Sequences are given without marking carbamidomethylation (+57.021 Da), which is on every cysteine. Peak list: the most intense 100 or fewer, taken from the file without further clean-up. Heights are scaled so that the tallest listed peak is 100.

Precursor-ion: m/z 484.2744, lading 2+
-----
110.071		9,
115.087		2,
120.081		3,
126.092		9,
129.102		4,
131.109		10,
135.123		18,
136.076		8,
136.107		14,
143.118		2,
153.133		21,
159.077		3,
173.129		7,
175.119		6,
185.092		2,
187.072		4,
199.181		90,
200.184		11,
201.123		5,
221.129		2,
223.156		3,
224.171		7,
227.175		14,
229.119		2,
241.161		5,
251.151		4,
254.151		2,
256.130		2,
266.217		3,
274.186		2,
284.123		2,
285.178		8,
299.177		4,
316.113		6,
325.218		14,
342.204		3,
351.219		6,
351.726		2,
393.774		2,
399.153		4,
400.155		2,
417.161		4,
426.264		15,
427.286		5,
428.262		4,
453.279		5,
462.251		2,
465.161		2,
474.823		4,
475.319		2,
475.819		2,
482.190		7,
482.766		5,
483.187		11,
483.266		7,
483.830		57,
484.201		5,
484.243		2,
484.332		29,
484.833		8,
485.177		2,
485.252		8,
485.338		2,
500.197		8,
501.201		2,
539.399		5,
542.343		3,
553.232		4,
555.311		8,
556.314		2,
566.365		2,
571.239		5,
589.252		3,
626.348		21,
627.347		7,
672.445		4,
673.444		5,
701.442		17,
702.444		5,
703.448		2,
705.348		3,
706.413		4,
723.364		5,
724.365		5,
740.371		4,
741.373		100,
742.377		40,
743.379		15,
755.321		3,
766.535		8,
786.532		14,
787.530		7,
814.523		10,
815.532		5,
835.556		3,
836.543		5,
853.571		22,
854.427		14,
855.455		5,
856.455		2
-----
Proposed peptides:
1. LIDAETTAK[Label:13C(6)] | 99%
Formula: C35[13C]6H72N10O16
Calculated mass: 966.5329 Da
Share of listed intensity explained: 48%
Organism: Mus musculus
Annotated peaks: {"135.12": "y1-H2O", "136.11": "y1-NH3", "153.13": "y1", "159.08": "DA-CO internal", "187.07": "DA internal", "199.18": "a2", "200.18": "a2 13C", "201.12": "ID-CO internal", "224.17": "y2", "227.18": "b2", "229.12": "ID internal", "316.11": "DAE internal", "325.22": "y3", "342.20": "b3", "417.16": "DAET internal", "426.26": "y4", "555.31": "y5", "556.31": "y5 13C", "626.35": "y6", "627.35": "y6 13C", "723.36": "y7-H2O", "741.37": "y7", "742.38": "y7 13C", "743.38": "y7 13C2"}

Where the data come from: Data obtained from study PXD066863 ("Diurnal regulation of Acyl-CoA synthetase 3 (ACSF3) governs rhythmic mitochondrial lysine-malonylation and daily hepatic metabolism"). The origin of the sample is Mus musculus. Conditions of this sample: material: liver; genotype: Acsf3 knockdown (sh-Acsf3); time: 21 hour; extract: anti-malonyl-lysine antibody enrichment; spike-in: heavy SILAC liver reference mix. Proteins were proteolysed with trypsin. Data were collected with HCD fragmentation on Orbitrap Exploris 480.